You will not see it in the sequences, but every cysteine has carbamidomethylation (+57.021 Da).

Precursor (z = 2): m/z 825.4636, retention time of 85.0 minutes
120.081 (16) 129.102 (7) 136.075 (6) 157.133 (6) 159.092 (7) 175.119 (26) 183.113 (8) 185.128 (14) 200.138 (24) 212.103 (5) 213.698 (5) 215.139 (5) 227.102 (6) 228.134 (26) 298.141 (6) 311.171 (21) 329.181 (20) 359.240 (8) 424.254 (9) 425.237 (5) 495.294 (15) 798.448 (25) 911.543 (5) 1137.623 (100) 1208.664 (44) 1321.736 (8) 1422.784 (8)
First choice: QVTIAPELPGGLDAIR [99%]
Theoretical neutral mass: 1648.9148 Da; Mass error: -1.3 ppm; Bonds covered: 7 of 15; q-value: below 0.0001; Precursor neutral mass: 1648.913 Da
Ion assignments: 157.133 = IA-CO internal, 175.119 = y1+, 185.128 = IA internal, 200.138 = a2+, 212.103 = PGG internal, 215.139 = TI internal, 227.102 = PE internal, 228.134 = b2+, 298.141 = APE internal, 311.171 = b3-H2O+, 329.181 = b3+, 359.240 = y3+, 424.254 = b4-H2O+, 425.237 = b4-NH3+, 495.294 = b5-H2O+, 798.448 = y8+, 1137.623 = y11+, 1208.664 = y12+, 1321.736 = y13+, 1422.784 = y14+

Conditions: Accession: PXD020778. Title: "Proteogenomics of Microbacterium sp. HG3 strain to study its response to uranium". Sample origin: Microbacterium sp. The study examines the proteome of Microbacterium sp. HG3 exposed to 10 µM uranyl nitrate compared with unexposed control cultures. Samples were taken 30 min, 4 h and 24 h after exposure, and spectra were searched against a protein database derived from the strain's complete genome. Experimental condition: strain: HG3. Proteolysis: trypsin. Source instrument: Q Exactive HF.